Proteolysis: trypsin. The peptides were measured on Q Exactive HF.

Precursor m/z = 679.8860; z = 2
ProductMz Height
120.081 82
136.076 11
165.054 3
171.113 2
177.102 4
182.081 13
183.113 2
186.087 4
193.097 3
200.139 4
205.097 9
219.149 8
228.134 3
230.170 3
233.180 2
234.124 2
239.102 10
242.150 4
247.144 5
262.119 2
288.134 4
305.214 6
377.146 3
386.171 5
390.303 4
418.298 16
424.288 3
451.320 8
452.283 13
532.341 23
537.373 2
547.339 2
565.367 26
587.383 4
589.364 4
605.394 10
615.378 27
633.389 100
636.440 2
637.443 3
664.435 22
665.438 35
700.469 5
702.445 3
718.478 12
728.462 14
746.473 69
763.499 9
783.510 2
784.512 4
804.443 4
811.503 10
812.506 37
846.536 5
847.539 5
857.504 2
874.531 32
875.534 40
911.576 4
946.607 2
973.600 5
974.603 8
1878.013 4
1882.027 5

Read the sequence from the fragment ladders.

The precursor ion (m/z 679.8860, charge 2+) has a neutral mass of 1357.757 Da.

y-ion ladder, read starting at the C-terminus, from H2O plus a proton (19.018):
y1 182.081: +163.063 = Y
y2 239.102: +57.021 = G
y3 386.171: +147.069 = F
Subtract the last y ion from the whole peptide (MH+): 972.59 = a gap of unknown composition

b ladder (N-terminus first), start = proton (1.007):
b1 418.298: +417.291 = L/I with the terminal +304.21
b2 532.341: +114.043 = N
b3 633.389: +101.048 = T
b4 746.473: +113.084 = L/I
b5 874.531: +128.058 = Q
b6 973.600: +99.069 = V
Last b ion to MH+ minus water: 367.15 = a gap of unknown composition

Matched to (+304.21)-INTLQVFGY, 1357.757 Da calc. These steps cannot tell L from I.

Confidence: 0.99
Peak assignments: b3 = 633.389, F immonium = 120.081, b4 = 746.473, b5 = 874.531, b3-H2O = 615.378, b2 = 532.341, b1 = 418.298, b4-H2O = 728.462, y1 = 182.081, a4 = 718.478, Y immonium = 136.076, y2 = 239.102, a3 = 605.394, int FG = 205.097, int VF-CO = 219.149, whole tag = 305.214, y3 = 386.171, b6 = 973.600, a5 = 846.536, int VF = 247.144, int QV-CO = 200.139, int FG-CO = 177.102, a1 = 390.303, int LQ = 242.150, int QV = 228.134, b5-NH3 = 857.504